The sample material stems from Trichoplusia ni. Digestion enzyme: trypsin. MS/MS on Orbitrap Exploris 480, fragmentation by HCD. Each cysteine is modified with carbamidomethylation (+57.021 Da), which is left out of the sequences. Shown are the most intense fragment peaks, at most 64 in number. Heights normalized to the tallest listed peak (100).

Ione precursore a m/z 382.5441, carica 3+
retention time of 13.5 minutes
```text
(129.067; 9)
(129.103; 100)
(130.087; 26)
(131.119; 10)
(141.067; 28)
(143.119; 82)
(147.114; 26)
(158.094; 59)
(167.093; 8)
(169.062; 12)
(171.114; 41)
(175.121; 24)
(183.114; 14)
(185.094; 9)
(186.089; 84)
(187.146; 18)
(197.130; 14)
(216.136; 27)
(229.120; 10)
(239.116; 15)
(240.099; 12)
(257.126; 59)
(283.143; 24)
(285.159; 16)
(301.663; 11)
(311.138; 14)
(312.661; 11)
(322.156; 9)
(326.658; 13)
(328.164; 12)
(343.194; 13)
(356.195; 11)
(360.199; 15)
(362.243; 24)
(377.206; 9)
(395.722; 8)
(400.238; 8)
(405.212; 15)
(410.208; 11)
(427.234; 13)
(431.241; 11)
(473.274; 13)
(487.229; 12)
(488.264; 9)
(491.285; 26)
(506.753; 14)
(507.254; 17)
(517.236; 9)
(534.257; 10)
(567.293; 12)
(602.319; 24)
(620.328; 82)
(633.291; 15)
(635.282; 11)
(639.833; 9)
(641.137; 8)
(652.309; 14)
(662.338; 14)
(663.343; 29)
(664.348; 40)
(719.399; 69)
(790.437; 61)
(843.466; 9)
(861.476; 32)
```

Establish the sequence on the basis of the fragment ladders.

The precursor at m/z 382.5441, charge 3+, has a neutral mass of 1144.610 Da.

y ions read from the C-terminal end; the starting point is water plus a proton (19.018):
y1 147.114: +128.096 = K
y3 362.243: +215.129 = a gap that fits K + S (order open)
y4 491.285: +129.042 = E
y5 620.328: +129.043 = E
y6 719.399: +99.071 = V
y7 790.437: +71.038 = A
y8 861.476: +71.039 = A
Step from the final y ion to the whole peptide (MH+): 284.14 = a gap that fits F + H, or Q + R (order open)

b-ion series, N-terminus onward, starting at 1.007 (a proton):
b2 171.114: +170.107 = a gap that fits A + V, or G + L/I (order open)
b3 285.159: +114.045 = N
b4 356.195: +71.036 = A
b5 427.234: +71.039 = A

Partial sequence: (170.107 Da)NAAVEE(215.129 Da)K.

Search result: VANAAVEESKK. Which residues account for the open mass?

The gap of 170.107 is VA, calculated 170.106.
The gap of 215.129 is SK, calculated 215.127.
Its calculated mass is 1144.609 Da, and the precursor gives 1144.610.

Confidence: 0.99
Ions assigned:
147.114: y1
362.243: y3
491.285: y4
620.328: y5
719.399: y6
360.199: y6^2
790.437: y7
395.722: y7^2
861.476: y8
431.241: y8^2
488.264: y9^2
171.114: b2
285.159: b3
356.195: b4
427.234: b5
129.103: y1-H2O
130.087: y1-NH3
473.274: y4-H2O
602.319: y5-H2O
301.663: y5-H2O^2
843.466: y8-H2O
410.208: b5-NH3
143.119: a2
158.094: internal AN-CO
186.089: internal AN
216.136: internal SK
229.120: internal VE
257.126: internal ANA
328.164: internal ANAA